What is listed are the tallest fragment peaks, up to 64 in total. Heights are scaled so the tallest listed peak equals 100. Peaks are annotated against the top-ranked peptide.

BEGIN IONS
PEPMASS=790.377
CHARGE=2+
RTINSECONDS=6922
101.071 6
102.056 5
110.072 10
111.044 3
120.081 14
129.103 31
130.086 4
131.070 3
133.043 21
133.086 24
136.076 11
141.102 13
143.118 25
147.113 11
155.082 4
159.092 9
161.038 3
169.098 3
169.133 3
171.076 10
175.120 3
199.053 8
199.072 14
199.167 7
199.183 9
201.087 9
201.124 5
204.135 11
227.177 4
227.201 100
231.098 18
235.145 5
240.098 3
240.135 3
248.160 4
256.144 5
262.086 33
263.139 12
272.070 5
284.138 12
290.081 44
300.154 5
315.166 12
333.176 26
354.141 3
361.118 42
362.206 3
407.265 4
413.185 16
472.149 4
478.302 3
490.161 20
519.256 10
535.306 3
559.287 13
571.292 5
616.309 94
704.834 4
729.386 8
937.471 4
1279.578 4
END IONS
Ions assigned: {"y1 +K": 147.113, "y2 +E[+57.0215]": 333.176, "y3 +W": 519.256, "y4 +P": 616.309, "b2 +C[+57.0215]E": 290.081, "b3 +A": 361.118, "b4 +E": 490.161, "y1-H2O": 129.103, "y1-NH3": 130.086, "y2-H2O": 315.166, "b2-H2O": 272.070, "b4-H2O": 472.149, "a1": 133.043, "a2": 262.086, "int EA": 201.087, "int VY-CO": 235.145, "int PW-CO": 256.144, "int VY": 263.139, "int PW": 284.138, "int AEV": 300.154, "int VYV": 362.206, "E immonium": 102.056, "Y immonium": 136.076, "W immonium": 159.092}
Proposed sequence: C[+57.0215]EAEVYVIPWE[+57.0215]K
ID confidence: moderate
Measured neutral mass: 1578.739 Da

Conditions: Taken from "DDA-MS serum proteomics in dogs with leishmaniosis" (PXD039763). The biological source of the sample is Canis lupus familiaris. Experimental condition: material: serum; extract: SCX elution 100 mM NH4HCO3. Digestion: trypsin. Source instrument: Q Exactive.